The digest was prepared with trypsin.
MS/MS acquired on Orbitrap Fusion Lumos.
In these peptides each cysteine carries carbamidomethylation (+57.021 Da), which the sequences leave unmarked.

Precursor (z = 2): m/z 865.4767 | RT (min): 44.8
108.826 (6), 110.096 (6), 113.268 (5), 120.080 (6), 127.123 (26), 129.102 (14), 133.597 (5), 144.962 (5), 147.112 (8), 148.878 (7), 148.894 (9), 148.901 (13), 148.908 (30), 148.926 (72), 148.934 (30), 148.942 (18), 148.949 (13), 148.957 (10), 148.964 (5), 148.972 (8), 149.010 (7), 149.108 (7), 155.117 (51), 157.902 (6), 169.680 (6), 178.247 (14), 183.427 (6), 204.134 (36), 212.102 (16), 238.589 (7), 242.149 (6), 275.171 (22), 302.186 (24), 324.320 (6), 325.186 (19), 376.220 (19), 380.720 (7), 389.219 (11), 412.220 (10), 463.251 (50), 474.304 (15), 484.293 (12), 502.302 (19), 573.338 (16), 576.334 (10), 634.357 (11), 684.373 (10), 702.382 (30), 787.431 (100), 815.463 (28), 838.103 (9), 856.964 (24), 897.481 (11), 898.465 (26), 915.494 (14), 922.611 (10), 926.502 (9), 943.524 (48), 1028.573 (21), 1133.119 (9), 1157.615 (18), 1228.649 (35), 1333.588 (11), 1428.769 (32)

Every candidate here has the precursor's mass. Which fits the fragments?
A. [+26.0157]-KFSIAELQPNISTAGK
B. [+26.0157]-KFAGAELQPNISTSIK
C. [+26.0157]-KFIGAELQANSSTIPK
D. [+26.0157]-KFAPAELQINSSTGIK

The answer is A. Looking at matched b and y ions, we get 21 for A, 4 for B, 4 for C and 4 for D.

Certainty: 90%
Peak assignments:
147.11  y1 +K
204.13  y2 +G
275.17  y3 +A
376.22  y4 +T
463.25  y5 +S
576.33  y6 +I
787.43  y8 +PN
915.49  y9 +Q
1028.57  y10 +L
1157.62  y11 +E
1228.65  y12 +A
1428.77  y14 +SI
155.12  b1 +[+26.0157]-K
302.19  b2 +F
389.22  b3 +S
502.30  b4 +I
573.34  b5 +A
702.38  b6 +E
815.46  b7 +L
943.52  b8 +Q
634.36  b11 2+ +PNI
129.10  y1-H2O
897.48  y9-H2O
898.47  y9-NH3
484.29  b4-H2O
684.37  b6-H2O
926.50  b8-NH3
127.12  a1
474.30  a4
856.96  prec-NH3 2+
212.10  int. PN
242.15  int. LQ
325.19  int. PNI
412.22  int. PNIS
120.08  immonium F